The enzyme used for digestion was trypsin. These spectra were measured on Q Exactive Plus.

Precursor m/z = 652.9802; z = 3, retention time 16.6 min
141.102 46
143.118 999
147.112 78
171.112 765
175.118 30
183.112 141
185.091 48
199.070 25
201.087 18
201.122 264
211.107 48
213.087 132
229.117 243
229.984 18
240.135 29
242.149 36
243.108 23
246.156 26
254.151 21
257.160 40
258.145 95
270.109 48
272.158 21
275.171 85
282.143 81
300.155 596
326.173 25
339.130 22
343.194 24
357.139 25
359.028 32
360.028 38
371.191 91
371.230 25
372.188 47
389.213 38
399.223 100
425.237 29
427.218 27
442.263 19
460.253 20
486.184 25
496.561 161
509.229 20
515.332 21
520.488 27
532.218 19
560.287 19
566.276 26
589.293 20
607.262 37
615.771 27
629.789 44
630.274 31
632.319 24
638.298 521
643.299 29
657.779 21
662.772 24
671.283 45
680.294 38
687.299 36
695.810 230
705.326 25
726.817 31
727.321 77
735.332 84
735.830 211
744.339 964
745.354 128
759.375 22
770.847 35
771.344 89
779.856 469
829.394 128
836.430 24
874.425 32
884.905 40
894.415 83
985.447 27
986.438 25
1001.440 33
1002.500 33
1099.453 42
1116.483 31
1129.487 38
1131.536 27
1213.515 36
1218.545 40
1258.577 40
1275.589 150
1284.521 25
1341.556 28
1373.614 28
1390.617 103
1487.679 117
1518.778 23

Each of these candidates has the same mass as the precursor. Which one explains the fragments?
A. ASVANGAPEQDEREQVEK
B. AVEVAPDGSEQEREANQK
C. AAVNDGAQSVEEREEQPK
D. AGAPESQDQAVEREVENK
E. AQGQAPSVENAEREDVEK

Answer: B

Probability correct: 99%
Peak identities: 143.12: a_2 | 147.11: y_1 | 171.11: b_2 | 185.09: int PD-CO | 201.09: int EA | 201.12: int VE-CO | 211.11: int VE-H2O | 213.09: int PD | 229.12: int VE | 243.11: int NQ | 257.16: y_2-H2O | 258.15: y_2-NH3 | 270.11: int PDG | 272.16: a_3 | 275.17: y_2 | 282.14: b_3-H2O | 300.16: b_3 | 357.14: int PDGS | 371.23: a_4 | 372.19: y_3-NH3 | 389.21: y_3 | 399.22: b_4 | 460.25: y_4 | 486.18: int PDGSE | 566.28: y_9++ | 589.29: y_5 | 629.79: y_11-NH3++ | 638.30: y_11++ | 687.30: y_12-NH3++ | 695.81: y_12++ | 735.33: y_13-H2O++ | 735.83: y_13-NH3++ | 744.34: y_13++ | 770.85: y_14-H2O++ | 771.34: y_14-NH3++ | 779.86: y_14++ | 829.39: y_15++ | 884.91: y_16-H2O++ | 1002.50: y_8 | 1131.54: y_9 | 1275.59: y_11 | 1390.62: y_12 | 1487.68: y_13